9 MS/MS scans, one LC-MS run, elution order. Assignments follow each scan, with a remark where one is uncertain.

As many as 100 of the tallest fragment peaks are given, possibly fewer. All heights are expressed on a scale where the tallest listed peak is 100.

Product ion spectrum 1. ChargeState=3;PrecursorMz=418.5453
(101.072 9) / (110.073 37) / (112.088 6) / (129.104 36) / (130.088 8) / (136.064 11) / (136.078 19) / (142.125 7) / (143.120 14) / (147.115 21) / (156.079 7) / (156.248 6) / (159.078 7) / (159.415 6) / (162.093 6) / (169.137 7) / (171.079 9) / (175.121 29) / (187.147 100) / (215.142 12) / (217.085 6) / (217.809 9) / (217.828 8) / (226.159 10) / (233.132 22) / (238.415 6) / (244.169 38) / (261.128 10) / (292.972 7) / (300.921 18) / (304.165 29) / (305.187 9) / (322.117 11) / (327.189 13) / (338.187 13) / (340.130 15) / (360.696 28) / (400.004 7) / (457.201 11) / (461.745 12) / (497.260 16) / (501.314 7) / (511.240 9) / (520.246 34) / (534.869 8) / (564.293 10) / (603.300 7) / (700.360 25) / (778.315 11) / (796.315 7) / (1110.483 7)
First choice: none found

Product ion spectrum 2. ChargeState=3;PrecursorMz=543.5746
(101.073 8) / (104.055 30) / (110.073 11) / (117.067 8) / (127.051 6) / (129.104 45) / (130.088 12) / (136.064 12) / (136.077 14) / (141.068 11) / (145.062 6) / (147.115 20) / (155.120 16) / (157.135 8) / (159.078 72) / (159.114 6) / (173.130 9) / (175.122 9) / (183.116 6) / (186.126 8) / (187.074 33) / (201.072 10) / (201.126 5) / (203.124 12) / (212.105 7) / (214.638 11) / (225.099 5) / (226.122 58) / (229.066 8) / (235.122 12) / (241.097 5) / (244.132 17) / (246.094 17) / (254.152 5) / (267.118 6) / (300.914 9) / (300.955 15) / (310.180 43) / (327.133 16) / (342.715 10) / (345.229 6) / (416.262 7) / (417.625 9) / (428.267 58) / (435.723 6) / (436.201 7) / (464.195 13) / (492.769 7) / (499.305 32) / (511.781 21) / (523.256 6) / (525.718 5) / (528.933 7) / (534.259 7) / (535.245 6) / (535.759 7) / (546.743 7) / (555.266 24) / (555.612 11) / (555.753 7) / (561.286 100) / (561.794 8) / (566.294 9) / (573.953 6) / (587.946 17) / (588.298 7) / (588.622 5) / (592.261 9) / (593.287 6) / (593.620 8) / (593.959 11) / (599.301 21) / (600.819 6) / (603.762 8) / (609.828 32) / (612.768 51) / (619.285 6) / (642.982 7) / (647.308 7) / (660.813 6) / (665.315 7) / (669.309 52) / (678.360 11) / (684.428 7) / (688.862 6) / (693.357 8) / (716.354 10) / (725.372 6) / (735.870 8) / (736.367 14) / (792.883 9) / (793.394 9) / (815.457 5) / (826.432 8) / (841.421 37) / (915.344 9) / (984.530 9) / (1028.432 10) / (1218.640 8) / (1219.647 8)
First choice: unknown

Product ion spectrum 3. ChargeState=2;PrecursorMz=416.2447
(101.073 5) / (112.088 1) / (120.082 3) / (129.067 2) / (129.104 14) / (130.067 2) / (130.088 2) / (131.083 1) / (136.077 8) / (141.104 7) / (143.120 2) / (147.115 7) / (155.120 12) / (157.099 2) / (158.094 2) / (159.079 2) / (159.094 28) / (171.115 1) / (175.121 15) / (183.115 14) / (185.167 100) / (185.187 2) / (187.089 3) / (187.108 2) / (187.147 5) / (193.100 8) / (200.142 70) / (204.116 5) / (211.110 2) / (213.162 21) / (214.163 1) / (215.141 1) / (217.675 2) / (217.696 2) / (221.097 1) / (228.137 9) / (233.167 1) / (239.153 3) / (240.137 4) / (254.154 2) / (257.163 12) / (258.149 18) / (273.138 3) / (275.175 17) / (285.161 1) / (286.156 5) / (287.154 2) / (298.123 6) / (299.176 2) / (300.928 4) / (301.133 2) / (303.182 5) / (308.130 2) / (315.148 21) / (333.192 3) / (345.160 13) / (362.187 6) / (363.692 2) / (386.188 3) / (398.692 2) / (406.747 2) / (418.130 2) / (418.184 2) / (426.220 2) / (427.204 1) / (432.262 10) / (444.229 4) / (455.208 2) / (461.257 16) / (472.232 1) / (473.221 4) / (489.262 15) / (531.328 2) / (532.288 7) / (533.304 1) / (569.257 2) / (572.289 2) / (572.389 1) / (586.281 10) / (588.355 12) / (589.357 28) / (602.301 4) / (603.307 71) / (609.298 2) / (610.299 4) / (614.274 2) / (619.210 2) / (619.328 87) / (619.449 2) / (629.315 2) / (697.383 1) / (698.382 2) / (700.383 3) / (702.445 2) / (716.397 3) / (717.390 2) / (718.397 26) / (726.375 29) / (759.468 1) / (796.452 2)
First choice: IVSAWQK (confidence 98%)
Peak labels: y1 147.115 | y2 275.175 | y3 461.257 | y5 619.328 | y6 718.397 | b2 213.162 | y1-H2O 129.104 | y1-NH3 130.088 | y2-H2O 257.163 | y2-NH3 258.149 | y3-NH3 444.229 | y5-NH3 602.301 | y6-H2O 700.383 | a2 185.167 | internal SAW 345.160 | internal AWQ 386.188 | internal SAWQ 473.221 | imm Q 101.073 | imm W 159.094 | b2+i 214.163
Likely also present: AGIGVVASR (2+), giving b2 129.067 | y1 175.121 | b4 299.176 | y3 333.192 | y4 432.262 | y5 531.328 | y6 588.355

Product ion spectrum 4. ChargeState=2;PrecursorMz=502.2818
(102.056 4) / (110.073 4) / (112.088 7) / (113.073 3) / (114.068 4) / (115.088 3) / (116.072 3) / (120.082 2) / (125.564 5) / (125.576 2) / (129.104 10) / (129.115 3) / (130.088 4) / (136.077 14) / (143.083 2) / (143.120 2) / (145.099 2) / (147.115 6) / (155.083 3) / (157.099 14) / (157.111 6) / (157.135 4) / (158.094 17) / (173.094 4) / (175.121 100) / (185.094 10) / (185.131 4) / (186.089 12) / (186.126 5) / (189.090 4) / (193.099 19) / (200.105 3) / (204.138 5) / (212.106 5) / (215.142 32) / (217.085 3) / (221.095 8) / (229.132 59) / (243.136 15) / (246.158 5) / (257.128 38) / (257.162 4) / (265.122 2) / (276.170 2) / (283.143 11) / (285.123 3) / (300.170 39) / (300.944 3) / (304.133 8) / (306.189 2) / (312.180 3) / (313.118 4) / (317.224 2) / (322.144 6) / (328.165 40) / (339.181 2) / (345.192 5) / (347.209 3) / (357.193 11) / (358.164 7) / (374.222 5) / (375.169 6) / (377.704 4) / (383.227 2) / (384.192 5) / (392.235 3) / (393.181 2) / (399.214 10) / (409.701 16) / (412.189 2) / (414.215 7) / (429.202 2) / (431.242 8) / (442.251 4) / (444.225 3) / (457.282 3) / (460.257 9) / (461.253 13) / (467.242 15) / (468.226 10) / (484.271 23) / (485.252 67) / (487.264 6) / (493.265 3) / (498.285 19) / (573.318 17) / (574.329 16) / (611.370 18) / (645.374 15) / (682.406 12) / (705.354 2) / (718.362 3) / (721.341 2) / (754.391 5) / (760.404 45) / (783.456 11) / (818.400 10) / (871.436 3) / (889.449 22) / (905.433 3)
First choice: none found

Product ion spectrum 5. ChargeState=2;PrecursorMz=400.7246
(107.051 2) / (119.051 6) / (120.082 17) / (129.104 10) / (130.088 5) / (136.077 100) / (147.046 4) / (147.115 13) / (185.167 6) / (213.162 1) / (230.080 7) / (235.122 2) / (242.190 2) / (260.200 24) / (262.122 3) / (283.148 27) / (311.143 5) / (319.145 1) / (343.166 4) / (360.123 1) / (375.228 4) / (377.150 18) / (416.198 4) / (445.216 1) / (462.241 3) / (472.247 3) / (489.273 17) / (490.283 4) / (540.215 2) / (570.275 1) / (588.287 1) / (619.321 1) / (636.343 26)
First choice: unassigned

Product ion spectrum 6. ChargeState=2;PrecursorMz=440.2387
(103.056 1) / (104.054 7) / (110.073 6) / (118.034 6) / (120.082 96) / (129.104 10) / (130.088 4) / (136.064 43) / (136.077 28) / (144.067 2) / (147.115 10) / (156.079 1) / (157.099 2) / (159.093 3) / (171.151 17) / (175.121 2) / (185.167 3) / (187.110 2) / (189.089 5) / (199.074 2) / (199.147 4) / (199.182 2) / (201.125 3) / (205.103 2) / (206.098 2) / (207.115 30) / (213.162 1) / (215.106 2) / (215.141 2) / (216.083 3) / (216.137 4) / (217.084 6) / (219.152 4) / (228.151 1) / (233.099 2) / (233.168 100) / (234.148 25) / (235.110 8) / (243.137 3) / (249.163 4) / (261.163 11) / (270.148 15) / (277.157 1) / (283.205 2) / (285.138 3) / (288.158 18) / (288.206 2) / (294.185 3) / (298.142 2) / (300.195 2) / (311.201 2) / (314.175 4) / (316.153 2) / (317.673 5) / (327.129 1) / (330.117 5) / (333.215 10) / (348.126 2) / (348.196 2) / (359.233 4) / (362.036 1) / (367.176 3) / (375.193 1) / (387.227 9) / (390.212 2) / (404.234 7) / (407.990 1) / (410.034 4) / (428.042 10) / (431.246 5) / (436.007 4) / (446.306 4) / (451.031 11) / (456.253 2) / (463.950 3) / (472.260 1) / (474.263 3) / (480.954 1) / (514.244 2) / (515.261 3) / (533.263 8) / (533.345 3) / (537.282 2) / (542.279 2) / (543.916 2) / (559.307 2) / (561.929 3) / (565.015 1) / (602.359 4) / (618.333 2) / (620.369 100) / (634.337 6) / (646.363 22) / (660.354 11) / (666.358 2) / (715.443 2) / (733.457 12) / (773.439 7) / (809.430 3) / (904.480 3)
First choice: no peptide assigned

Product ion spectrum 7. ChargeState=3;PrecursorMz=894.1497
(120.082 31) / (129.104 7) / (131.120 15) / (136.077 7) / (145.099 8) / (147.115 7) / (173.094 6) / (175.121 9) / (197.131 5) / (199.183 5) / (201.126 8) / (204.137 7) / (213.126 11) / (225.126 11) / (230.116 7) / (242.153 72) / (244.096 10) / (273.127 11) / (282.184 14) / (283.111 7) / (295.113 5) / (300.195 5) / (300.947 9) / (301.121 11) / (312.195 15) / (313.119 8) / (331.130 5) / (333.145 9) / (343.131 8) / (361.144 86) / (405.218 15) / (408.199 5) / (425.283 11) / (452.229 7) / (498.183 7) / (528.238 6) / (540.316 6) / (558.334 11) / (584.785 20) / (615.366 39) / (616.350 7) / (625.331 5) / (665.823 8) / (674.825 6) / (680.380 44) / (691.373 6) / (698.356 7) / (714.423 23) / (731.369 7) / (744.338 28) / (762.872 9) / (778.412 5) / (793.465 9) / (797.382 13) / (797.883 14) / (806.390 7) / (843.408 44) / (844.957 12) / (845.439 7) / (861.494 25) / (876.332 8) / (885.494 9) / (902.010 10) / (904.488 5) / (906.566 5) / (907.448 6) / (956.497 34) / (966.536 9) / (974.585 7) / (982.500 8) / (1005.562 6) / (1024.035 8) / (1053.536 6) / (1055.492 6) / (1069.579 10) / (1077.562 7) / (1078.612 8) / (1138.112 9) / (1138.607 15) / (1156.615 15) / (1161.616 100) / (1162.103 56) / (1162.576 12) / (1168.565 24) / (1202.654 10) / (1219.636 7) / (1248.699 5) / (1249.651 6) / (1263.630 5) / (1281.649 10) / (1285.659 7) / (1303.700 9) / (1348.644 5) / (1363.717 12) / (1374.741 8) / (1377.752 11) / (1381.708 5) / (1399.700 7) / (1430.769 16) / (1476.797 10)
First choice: unassigned

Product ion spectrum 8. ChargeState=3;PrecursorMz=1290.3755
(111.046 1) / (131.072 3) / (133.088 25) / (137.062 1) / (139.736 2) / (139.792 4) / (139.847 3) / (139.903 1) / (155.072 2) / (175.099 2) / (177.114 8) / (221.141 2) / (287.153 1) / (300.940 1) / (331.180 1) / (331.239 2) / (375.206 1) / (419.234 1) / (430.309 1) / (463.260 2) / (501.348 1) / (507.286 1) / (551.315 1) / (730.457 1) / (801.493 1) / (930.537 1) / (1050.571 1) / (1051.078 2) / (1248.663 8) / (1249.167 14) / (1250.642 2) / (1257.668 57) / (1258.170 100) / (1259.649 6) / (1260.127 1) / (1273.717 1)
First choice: no confident match

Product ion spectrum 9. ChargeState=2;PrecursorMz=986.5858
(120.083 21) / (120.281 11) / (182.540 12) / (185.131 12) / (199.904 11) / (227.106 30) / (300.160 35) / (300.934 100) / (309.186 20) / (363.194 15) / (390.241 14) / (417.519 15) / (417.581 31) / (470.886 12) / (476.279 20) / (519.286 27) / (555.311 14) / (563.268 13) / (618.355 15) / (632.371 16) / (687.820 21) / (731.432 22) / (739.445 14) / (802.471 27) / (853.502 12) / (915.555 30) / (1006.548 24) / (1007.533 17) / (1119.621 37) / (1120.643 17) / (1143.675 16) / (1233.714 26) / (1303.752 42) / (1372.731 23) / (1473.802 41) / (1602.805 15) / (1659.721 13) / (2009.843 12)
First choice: no peptide assigned

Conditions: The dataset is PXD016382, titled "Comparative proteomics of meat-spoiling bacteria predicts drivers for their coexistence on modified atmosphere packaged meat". Digestion was done with trypsin. Acquisition: HCD on Q Exactive HF-X.